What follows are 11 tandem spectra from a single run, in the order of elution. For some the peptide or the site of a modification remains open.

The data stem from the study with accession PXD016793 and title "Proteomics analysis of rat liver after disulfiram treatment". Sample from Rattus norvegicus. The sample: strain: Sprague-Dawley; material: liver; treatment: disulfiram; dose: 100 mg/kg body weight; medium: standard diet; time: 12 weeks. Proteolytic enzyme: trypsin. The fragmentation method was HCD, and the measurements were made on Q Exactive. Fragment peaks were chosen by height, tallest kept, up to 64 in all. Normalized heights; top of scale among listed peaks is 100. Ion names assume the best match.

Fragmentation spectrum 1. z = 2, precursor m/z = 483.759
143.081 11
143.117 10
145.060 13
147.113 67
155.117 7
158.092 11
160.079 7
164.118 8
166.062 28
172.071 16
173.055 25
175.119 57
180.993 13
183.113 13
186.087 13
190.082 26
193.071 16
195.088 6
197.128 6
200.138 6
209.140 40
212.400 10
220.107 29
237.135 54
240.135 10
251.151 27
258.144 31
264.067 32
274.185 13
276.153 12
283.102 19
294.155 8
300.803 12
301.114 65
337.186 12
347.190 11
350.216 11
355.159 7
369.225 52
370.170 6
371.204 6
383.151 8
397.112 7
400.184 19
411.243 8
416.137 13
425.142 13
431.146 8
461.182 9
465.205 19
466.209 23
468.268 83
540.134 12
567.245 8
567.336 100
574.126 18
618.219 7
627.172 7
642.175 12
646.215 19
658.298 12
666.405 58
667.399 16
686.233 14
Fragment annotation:
m/z 175.12: y1 +R
m/z 274.19: y2 +V
m/z 411.24: y3 +H
m/z 468.27: y4 +G
m/z 567.34: y5 +V
m/z 666.41: y6 +V
m/z 173.06: b2 +N[+0.9840]G
m/z 301.11: b3 +Q
m/z 400.18: b4 +V
m/z 158.09: y1-NH3
m/z 283.10: b3-H2O
m/z 383.15: b4-NH3
m/z 145.06: a2
m/z 294.16: int(VGH)
ID: N[+0.9840]GQVVGHVR
Match confidence: fairly confident
Runners-up: NGQ[+0.9840]VVGHVR [doubtful]

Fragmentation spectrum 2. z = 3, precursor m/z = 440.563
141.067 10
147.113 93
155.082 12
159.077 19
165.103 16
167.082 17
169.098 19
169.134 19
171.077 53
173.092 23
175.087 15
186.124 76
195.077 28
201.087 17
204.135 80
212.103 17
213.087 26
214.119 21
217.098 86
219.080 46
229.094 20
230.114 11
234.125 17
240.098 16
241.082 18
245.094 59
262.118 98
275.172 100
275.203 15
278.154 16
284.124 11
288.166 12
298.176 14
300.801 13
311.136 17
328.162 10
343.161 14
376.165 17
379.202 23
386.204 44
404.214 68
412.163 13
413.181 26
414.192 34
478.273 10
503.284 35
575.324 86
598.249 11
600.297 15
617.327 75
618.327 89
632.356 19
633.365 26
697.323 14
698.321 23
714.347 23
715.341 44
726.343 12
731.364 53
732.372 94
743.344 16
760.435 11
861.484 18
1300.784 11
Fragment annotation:
m/z 147.11: y1 +K
m/z 278.15: y2 +M
m/z 379.20: y3 +T
m/z 478.27: y4 +V
m/z 575.32: y5 +P
m/z 288.17: y5++
m/z 760.44: y7 +GK
m/z 861.48: y8 +T
m/z 240.10: b2-H2O
m/z 241.08: b2-NH3
m/z 311.14: b3-H2O
m/z 598.25: b6-H2O
m/z 726.34: b7-H2O
m/z 230.11: a2
ID: QEAETGKPVTMK at M+1
Match confidence: confident

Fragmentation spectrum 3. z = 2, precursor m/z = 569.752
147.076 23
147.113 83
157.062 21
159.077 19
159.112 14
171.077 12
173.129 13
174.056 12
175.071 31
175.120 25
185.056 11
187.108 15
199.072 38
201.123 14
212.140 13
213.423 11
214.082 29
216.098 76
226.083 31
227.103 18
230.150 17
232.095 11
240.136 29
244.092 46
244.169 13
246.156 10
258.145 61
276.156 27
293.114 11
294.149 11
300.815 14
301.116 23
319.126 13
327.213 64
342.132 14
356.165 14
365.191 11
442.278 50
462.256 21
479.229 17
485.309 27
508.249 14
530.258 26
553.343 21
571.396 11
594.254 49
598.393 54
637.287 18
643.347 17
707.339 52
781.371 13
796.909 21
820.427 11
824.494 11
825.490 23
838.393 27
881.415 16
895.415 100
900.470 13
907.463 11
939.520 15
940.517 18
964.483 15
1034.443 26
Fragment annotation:
m/z 147.11: y1 +K
m/z 276.16: y2 +E
m/z 462.26: y4 +SV
m/z 781.37: y6 +TW[+31.9898]
m/z 838.39: y7 +G
m/z 895.42: y8 +G
m/z 244.09: b2 +NE
m/z 301.12: b3 +G
m/z 258.15: y2-H2O
m/z 226.08: b2-H2O
m/z 216.10: a2
ID: NEGGTW[+31.9898]SVEK
Match confidence: fairly confident

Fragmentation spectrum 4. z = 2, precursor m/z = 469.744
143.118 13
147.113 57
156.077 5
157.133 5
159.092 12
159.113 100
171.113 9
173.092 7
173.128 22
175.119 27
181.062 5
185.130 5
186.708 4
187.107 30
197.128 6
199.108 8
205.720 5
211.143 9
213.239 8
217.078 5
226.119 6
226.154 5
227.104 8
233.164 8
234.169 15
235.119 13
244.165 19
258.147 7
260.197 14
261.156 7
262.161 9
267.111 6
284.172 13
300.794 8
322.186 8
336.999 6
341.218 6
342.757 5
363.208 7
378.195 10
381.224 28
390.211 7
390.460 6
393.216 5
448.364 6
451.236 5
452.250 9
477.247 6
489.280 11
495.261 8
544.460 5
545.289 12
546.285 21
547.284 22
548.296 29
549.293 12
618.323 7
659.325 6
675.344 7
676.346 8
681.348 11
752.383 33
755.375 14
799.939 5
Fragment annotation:
m/z 147.11: y1 +K
m/z 284.17: y2 +H
m/z 381.22: y3 +P
m/z 495.26: y4 +N
m/z 681.35: y5 +W
m/z 752.38: y6 +A
m/z 187.11: b2 +SV
m/z 258.15: b3 +A
m/z 159.11: a2
m/z 159.09: W immonium
ID: SVAWNPHK
Match confidence: confident

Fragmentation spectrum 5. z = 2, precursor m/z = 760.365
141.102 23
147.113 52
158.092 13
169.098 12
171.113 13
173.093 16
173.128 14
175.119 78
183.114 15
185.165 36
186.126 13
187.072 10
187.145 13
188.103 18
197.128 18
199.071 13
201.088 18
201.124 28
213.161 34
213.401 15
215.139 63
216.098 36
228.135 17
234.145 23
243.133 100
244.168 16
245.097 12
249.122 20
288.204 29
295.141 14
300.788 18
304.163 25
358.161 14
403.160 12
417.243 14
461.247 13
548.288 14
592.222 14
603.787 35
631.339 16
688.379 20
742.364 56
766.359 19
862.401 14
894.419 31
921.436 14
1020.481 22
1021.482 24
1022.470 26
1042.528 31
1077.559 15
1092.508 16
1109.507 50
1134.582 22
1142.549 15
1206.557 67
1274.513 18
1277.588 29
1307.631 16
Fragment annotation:
m/z 175.12: y1 +R
m/z 288.20: y2 +L
m/z 417.24: y3 +E
m/z 548.29: y4 +M
m/z 766.36: y5 +W[+31.9898]
m/z 894.42: y6 +Q
m/z 1022.47: y7 +Q
m/z 1109.51: y8 +S
m/z 1206.56: y9 +P
m/z 603.79: y9++
m/z 1277.59: y10 +A
m/z 243.13: b2 +LE
m/z 158.09: y1-NH3
m/z 215.14: a2
ID: LEAPSQQW[+31.9898]MELR
Match confidence: fairly confident

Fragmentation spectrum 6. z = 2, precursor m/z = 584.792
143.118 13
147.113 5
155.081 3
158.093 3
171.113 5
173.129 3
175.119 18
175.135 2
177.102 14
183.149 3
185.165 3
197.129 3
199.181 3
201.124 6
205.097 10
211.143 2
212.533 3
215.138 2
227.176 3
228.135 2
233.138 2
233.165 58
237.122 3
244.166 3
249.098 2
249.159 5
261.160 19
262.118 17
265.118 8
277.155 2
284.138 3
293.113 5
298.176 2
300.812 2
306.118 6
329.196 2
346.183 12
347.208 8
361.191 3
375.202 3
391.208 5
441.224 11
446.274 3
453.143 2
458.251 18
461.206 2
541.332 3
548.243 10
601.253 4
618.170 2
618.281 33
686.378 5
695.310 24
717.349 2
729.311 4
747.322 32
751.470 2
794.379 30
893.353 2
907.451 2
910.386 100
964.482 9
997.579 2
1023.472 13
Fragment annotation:
m/z 175.12: y1 +R
m/z 346.18: y3 +GN
m/z 461.21: y4 +N[+0.9840]
m/z 548.24: y5 +S
m/z 695.31: y6 +F
m/z 794.38: y7 +V
m/z 964.48: y9 +GI
m/z 205.10: b2 +GF
m/z 262.12: b3 +G
m/z 375.20: b4 +I
m/z 158.09: y1-NH3
m/z 177.10: a2
m/z 347.21: a4
ID: GFGIVFSN[+0.9840]GNR
Match confidence: confident

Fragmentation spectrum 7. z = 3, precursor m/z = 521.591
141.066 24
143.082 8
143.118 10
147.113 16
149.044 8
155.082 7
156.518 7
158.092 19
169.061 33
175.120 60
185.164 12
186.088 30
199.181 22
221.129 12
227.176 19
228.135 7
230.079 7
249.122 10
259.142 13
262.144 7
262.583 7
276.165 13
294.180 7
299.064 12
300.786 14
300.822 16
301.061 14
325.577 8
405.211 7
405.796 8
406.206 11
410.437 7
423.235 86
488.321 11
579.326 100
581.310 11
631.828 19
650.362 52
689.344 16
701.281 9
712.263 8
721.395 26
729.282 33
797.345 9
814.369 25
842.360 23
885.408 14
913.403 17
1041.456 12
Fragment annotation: none
ID: no peptide assigned

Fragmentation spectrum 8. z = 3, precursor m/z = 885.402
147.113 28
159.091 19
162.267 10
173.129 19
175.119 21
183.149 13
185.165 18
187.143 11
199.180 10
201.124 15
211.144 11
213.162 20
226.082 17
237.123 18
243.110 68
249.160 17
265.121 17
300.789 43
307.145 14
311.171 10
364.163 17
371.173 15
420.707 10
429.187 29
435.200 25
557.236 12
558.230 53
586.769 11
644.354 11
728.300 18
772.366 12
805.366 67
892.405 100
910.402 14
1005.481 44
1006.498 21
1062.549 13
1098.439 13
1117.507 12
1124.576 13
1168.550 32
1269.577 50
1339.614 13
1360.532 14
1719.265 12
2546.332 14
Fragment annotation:
m/z 147.11: y1 +K
m/z 307.15: y2 +C[+57.0215]
m/z 364.16: y3 +G
m/z 435.20: y4 +A
m/z 805.37: y7 +PC[+57.0215]L
m/z 892.41: y8 +S
m/z 1005.48: y9 +I
m/z 1168.55: y10 +Y
m/z 1269.58: y11 +T
m/z 243.11: b2 +NQ
m/z 429.19: b3 +W
m/z 558.23: b4 +E
m/z 226.08: b2-NH3
m/z 910.40: b7-H2O
m/z 173.13: int(VT-CO)
m/z 183.15: int(PI-CO)
m/z 201.12: int(VT)
m/z 211.14: int(PI)
m/z 371.17: int(PIC[+57.0215])
m/z 557.24: int(PIC[+57.0215]GE)
m/z 159.09: W immonium
ID: NQWEPIC[+57.0215]GENGVTYISPC[+57.0215]LAGC[+57.0215]K at M+1
Match confidence: fairly confident

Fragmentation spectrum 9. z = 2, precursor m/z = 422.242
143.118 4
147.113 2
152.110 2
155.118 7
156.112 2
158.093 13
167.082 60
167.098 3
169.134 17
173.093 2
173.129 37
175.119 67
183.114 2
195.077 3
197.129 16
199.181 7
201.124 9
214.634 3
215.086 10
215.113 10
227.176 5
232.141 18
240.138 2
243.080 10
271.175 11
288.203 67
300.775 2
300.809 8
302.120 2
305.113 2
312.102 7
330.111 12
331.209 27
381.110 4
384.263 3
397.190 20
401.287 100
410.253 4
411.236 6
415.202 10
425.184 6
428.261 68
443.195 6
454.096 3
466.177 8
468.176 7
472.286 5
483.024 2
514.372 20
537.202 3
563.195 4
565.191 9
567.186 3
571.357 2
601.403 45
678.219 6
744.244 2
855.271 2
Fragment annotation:
m/z 175.12: y1 +R
m/z 288.20: y2 +L
m/z 401.29: y3 +L
m/z 514.37: y4 +L
m/z 601.40: y5 +S
m/z 243.08: b2 +Q[-17.0265]M
m/z 330.11: b3 +S
m/z 443.20: b4 +L
m/z 158.09: y1-NH3
m/z 271.18: y2-NH3
m/z 384.26: y3-NH3
m/z 312.10: b3-H2O
m/z 425.18: b4-H2O
m/z 215.09: a2
m/z 302.12: a3
m/z 415.20: a4
m/z 173.13: int(SL-CO)
m/z 183.11: int(SL-H2O)
m/z 199.18: int(LL-CO)
m/z 201.12: int(SL)
m/z 227.18: int(LL)
ID: Q[-17.0265]MSLLLR
Match confidence: leaning

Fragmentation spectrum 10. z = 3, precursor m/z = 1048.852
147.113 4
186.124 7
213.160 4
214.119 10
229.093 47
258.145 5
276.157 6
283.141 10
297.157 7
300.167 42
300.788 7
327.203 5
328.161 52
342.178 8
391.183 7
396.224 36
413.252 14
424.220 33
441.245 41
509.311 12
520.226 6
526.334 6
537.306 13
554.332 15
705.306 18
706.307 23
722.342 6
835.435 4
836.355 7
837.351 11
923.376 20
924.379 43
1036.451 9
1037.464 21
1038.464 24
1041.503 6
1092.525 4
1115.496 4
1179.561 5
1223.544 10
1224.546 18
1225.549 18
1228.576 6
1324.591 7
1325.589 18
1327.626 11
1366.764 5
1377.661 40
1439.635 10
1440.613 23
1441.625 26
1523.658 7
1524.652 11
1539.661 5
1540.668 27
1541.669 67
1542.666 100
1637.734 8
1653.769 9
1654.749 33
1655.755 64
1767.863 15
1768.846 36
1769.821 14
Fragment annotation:
m/z 147.11: y1 +K
m/z 276.16: y2 +E
m/z 722.34: y8
m/z 835.44: y9 +I
m/z 1092.53: y12 +GAE
m/z 1179.56: y13 +S
m/z 1377.66: y15 +PT
m/z 300.17: b2 +WL
m/z 1115.50: b10
m/z 1228.58: b11 +I
m/z 1327.63: b12 +V
m/z 1767.86: b16
m/z 258.15: y2-H2O
m/z 705.31: y8-NH3
ID: WLGPK[+57.0215]GSDC[+57.0215]GIVNVNIPTSGAEIGGAFGGEK
Match confidence: doubtful

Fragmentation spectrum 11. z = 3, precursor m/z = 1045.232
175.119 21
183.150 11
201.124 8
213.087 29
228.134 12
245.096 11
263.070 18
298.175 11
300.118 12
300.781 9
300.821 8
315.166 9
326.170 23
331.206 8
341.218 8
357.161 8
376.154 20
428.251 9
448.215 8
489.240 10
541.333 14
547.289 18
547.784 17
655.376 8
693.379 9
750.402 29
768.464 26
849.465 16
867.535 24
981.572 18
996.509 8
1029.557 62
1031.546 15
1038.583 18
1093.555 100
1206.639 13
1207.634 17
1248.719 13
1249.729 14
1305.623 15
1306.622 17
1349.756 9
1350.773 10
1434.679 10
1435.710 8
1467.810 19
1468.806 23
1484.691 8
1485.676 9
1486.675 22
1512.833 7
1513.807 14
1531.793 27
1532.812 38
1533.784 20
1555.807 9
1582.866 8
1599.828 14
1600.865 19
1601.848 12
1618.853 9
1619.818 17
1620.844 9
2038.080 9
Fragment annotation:
m/z 175.12: y1 +R
m/z 331.21: y3 +GV
m/z 693.38: y6 +PHQ
m/z 750.40: y7 +G
m/z 849.47: y8 +V
m/z 996.51: y9 +M[+15.9949]
m/z 1093.56: y10 +P
m/z 547.29: y10++
m/z 1206.64: y11 +L
m/z 1531.79: y14 +PDI
m/z 1618.85: y15 +S
m/z 315.17: b3 +KAD
m/z 428.25: b4 +I
m/z 541.33: b5 +I
m/z 655.38: b6 +N
m/z 768.46: b7 +I
m/z 867.54: b8 +V
m/z 981.57: b9 +N
m/z 1038.58: b10 +G
m/z 1248.72: b12 +PI
m/z 1349.76: b13 +T
m/z 1512.83: b14 +Y
m/z 1029.56: y10-CH4SO
m/z 1467.81: y14-CH4SO
m/z 1513.81: y14-H2O
m/z 1582.87: b15-NH3
m/z 213.09: int(PD)
m/z 228.13: int(IN)
m/z 245.10: int(PM[+15.9949])
m/z 300.12: int(SPD)
m/z 326.17: int(PDI)
m/z 341.22: int(IIN)
m/z 1207.63: y11 isotope
m/z 1249.73: b12 isotope
m/z 1468.81: y14-CH4SO isotope
ID: KADIINIVNGPITYSPDILPM[+15.9949]VGPHQGVR at M+3
Match confidence: confident